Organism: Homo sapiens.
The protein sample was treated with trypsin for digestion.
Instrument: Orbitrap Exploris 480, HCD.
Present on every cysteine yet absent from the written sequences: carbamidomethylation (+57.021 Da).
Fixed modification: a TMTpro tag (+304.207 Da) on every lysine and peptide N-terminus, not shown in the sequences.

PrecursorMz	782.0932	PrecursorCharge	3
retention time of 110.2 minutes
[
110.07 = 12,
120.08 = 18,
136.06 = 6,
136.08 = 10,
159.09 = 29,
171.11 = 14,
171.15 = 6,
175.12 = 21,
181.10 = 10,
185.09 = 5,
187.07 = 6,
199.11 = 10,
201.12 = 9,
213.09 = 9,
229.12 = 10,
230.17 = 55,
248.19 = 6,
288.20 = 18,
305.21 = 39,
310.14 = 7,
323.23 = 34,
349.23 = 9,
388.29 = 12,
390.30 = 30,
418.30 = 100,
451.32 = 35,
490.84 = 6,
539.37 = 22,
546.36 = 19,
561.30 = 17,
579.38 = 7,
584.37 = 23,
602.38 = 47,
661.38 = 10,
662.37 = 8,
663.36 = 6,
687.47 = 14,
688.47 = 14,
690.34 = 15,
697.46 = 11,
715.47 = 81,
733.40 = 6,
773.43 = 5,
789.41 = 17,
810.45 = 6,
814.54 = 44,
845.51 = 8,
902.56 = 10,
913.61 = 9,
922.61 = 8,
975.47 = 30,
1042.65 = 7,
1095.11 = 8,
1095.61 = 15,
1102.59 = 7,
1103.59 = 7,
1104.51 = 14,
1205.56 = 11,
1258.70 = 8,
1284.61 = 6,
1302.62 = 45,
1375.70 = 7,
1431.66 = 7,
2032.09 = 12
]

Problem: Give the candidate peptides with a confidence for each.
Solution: LPSIVVEPTEGEVESGELR
Confidence: 0.99

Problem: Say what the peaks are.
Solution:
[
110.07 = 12 [?],
120.08 = 18 [?],
136.06 = 6 [?],
136.08 = 10 [?],
159.09 = 29 [?],
171.11 = 14 [int(PT-CO)],
171.15 = 6 [?],
175.12 = 21 [y1],
181.10 = 10 [int(PT-H2O)],
185.09 = 5 [int(PS)],
187.07 = 6 [int(EG)],
199.11 = 10 [int(PT)],
201.12 = 9 [int(SI)],
213.09 = 9 [?],
229.12 = 10 [int(VE)],
230.17 = 55 [?],
248.19 = 6 [?],
288.20 = 18 [y2],
305.21 = 39 [tag ion],
310.14 = 7 [?],
323.23 = 34 [?],
349.23 = 9 [?],
388.29 = 12 [?],
390.30 = 30 [a1],
418.30 = 100 [b1],
451.32 = 35 [?],
490.84 = 6 [?],
539.37 = 22 [?],
546.36 = 19 [?],
561.30 = 17 [y5],
579.38 = 7 [?],
584.37 = 23 [b3-H2O],
602.38 = 47 [b3],
661.38 = 10 [?],
662.37 = 8 [?],
663.36 = 6 [?],
687.47 = 14 [a4],
688.47 = 14 [?],
690.34 = 15 [y6],
697.46 = 11 [b4-H2O],
715.47 = 81 [b4],
733.40 = 6 [?],
773.43 = 5 [?],
789.41 = 17 [y7],
810.45 = 6 [?],
814.54 = 44 [b5],
845.51 = 8 [?],
902.56 = 10 [?],
913.61 = 9 [b6],
922.61 = 8 [?],
975.47 = 30 [y9],
1042.65 = 7 [b7],
1095.11 = 8 [?],
1095.61 = 15 [?],
1102.59 = 7 [?],
1103.59 = 7 [?],
1104.51 = 14 [y10],
1205.56 = 11 [y11],
1258.70 = 8 [?],
1284.61 = 6 [y12-H2O],
1302.62 = 45 [y12],
1375.70 = 7 [?],
1431.66 = 7 [y13],
2032.09 = 12 [?]
]